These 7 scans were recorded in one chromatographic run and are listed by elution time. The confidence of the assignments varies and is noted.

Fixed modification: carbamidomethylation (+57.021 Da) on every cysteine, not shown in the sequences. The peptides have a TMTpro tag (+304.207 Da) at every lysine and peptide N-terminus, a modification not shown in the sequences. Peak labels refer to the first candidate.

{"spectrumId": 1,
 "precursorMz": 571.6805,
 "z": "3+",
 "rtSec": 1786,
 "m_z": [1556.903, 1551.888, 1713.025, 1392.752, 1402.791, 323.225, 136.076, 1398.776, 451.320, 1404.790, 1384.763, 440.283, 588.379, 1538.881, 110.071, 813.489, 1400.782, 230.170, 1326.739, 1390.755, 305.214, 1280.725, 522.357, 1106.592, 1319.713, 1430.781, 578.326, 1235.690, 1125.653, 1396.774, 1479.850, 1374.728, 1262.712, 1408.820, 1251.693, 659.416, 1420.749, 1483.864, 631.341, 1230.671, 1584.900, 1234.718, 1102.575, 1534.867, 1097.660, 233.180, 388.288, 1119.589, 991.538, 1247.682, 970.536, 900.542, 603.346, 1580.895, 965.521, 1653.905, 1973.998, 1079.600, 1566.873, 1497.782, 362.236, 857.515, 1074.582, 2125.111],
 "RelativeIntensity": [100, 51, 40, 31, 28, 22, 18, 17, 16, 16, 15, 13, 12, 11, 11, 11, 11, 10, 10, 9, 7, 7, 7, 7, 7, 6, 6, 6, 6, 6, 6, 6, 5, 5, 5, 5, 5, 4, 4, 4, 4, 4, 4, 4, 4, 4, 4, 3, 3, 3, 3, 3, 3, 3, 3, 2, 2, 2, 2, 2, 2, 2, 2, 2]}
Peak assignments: none
Potential peptides: unknown

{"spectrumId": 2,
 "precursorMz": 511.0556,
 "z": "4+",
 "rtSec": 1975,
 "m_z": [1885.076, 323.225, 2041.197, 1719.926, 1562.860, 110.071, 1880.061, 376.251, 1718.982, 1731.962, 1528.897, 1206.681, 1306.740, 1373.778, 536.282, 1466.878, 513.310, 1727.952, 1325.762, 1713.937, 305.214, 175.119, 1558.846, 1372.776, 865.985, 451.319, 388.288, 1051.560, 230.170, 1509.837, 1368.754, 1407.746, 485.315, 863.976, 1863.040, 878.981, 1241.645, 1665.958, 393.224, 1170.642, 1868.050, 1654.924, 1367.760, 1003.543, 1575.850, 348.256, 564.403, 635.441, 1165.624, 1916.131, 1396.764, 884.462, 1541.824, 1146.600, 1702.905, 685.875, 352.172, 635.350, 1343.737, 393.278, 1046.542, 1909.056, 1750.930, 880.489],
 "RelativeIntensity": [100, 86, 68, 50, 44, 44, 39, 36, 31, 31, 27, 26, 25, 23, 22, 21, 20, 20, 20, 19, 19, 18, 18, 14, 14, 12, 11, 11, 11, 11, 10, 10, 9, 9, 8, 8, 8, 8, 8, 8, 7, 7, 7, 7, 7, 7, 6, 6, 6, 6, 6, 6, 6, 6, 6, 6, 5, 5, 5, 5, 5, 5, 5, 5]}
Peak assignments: none
Potential peptides: no confident match

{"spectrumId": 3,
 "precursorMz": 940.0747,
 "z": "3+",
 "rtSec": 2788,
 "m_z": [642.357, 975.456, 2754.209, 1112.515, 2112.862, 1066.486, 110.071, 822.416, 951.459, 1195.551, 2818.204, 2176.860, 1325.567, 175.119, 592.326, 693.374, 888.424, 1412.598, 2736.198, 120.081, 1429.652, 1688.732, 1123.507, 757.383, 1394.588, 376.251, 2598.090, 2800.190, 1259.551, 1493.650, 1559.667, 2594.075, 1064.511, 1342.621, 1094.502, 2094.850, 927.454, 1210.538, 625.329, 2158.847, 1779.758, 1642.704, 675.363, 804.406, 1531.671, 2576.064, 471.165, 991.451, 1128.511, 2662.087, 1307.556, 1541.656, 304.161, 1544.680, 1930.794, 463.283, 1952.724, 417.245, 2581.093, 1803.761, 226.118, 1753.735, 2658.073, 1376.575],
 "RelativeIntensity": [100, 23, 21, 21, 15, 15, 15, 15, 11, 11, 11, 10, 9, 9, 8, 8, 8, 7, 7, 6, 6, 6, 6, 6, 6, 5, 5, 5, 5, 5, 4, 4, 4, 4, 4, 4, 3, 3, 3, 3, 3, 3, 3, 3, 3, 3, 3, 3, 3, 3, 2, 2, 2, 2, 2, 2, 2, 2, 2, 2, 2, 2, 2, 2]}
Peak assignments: {"175.119": "y1+ +R", "304.161": "y2+ +E", "417.245": "y3+ +L", "642.357": "y5+ +PQ", "757.383": "y6+ +D", "888.424": "y7+ +M", "975.456": "y8+ +S", "1112.515": "y9+ +H", "1259.551": "y10+ +M[+15.9949]", "1493.650": "y12+ +SF", "376.251": "b1+ +A", "463.283": "b2+ +S", "592.326": "b3+ +E", "693.374": "b4+ +T", "822.416": "b5+ +E", "951.459": "b6+ +E", "625.329": "y5-NH3+", "1094.502": "y9-H2O+", "1195.551": "y10-CH4SO+", "1342.621": "y11-CH4SO+", "1429.652": "y12-CH4SO+", "1544.680": "y13-CH4SO+", "1688.732": "y15-CH4SO+", "675.363": "b4-H2O+", "804.406": "b5-H2O+", "1307.556": "b10-NH3+", "1394.588": "b11-NH3+", "1541.656": "b12-NH3+", "2158.847": "b17-NH3+", "226.118": "internal PQ", "471.165": "internal HSMD", "110.071": "imm H", "120.081": "imm F"}
Potential peptides: {"ASETEENGSDSFM[+15.9949]HSMDPQLER selected as M+1": "90%"}

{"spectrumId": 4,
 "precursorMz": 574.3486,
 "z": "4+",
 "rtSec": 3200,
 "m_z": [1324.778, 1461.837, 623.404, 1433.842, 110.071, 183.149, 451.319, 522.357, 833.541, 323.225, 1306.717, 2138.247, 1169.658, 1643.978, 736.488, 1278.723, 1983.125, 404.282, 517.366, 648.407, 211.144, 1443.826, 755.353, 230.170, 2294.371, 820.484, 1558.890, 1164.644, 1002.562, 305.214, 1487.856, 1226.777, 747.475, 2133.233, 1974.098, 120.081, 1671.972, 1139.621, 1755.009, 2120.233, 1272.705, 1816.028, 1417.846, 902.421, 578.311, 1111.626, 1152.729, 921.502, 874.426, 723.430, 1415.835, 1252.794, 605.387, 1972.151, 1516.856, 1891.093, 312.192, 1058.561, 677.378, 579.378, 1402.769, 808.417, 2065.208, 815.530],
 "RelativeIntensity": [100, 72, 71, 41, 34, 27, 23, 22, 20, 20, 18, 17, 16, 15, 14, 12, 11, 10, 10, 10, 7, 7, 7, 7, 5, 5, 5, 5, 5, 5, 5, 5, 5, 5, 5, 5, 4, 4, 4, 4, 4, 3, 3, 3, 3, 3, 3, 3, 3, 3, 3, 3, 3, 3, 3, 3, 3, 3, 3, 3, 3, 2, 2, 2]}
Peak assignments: none
Potential peptides: no confident match

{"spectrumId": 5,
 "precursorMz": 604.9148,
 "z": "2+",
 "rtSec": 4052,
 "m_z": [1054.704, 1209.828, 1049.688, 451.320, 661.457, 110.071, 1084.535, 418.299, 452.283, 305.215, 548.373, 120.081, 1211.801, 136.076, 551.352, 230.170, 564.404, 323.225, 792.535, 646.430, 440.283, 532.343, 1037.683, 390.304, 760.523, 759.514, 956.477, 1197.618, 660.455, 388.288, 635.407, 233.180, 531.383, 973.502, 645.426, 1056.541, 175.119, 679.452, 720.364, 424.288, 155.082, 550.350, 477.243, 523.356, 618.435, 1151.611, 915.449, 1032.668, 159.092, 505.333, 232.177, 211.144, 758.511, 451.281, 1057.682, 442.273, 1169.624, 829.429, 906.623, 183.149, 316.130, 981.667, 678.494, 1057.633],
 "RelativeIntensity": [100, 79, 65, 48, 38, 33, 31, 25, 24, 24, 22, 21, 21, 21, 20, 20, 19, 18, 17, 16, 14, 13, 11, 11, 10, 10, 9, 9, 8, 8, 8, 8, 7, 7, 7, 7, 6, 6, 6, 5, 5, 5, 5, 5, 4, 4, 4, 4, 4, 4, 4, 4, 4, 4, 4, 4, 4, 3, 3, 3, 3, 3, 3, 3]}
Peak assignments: none
Potential peptides: no peptide assigned

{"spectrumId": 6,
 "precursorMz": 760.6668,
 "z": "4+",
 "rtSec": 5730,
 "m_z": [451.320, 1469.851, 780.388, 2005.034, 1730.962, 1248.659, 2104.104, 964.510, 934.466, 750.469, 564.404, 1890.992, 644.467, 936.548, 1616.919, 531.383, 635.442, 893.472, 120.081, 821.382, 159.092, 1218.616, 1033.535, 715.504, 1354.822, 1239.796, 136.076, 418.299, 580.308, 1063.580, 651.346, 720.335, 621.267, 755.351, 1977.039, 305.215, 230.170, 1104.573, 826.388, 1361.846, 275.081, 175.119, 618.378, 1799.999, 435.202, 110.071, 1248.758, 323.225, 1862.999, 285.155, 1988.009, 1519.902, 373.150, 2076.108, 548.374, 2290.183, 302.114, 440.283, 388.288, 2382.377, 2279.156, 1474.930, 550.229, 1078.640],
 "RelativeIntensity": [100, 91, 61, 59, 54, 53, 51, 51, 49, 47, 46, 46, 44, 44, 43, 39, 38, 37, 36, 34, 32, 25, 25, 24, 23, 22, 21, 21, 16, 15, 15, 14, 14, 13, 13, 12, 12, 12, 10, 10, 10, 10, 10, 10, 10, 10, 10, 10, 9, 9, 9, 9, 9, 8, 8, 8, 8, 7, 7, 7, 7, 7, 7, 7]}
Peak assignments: none
Potential peptides: no peptide assigned

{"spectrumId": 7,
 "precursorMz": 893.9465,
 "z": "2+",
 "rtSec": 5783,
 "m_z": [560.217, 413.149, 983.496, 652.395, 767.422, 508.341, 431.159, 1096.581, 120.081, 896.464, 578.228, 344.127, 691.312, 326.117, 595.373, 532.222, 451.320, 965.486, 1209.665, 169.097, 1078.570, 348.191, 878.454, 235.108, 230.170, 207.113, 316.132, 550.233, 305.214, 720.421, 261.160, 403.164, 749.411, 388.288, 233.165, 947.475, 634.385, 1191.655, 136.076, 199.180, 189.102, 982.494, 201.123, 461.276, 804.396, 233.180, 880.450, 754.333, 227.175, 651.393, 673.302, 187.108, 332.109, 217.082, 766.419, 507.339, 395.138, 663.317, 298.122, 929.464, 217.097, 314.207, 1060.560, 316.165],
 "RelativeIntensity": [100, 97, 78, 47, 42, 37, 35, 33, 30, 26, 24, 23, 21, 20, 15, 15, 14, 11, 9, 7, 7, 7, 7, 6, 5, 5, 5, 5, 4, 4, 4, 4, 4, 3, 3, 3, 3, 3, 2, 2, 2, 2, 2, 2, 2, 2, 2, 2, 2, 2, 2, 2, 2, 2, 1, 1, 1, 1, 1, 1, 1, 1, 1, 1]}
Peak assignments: none
Potential peptides: unidentified

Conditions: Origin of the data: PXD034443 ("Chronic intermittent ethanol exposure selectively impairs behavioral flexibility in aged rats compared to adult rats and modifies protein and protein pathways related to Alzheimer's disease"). The specimen is from Rattus norvegicus. Sample conditions: material: hippocampus; time: young adult (8 weeks old at start); tmt mix: ethanol gavage and water gavage rats; fraction: 23. Proteins were digested with trypsin. Acquisition was done on Q Exactive HF.